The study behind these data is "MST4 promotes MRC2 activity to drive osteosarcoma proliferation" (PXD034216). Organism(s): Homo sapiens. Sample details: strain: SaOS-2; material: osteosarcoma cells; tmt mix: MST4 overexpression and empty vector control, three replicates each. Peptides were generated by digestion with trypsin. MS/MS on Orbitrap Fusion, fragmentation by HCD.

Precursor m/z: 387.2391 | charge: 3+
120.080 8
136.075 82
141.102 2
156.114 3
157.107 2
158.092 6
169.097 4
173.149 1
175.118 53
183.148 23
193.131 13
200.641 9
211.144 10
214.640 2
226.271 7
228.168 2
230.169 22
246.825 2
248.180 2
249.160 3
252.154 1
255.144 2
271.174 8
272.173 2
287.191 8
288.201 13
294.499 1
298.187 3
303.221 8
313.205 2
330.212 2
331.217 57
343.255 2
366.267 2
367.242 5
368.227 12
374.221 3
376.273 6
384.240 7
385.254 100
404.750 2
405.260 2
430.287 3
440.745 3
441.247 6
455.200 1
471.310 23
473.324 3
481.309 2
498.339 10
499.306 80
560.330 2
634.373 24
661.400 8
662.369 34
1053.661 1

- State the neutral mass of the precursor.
  Take the m/z, subtract 1.00728, multiply what remains by 3, and you get 1158.695 Da.

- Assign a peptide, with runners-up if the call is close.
  (+229.16)-TPAYIPIR
Conf.: confident
Lower-ranked matches: nothing close

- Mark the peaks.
  136.075 (imm Y) | 141.102 (internal-PA-CO) | 157.107 (y1-H2O) | 158.092 (y1-NH3) | 169.097 (internal-PA) | 175.118 (y1) | 183.148 (internal-IP-CO) | 193.131 (y3++) | 211.144 (internal-IP) | 230.169 (cleaved tag) | 271.174 (y2-NH3) | 288.201 (y2) | 303.221 (a1) | 331.217 (b1) | 367.242 (y3-H2O) | 368.227 (y3-NH3) | 385.254 (y3) | 471.310 (a3) | 481.309 (y4-NH3) | 498.339 (y4) | 499.306 (b3) | 634.373 (a4) | 661.400 (y5) | 662.369 (b4)

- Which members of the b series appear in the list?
  b1, b3 and b4.

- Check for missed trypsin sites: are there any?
  Missed cleavages: none.

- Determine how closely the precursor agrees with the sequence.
  m/z (calc) = 387.2394; error = -0.8 ppm.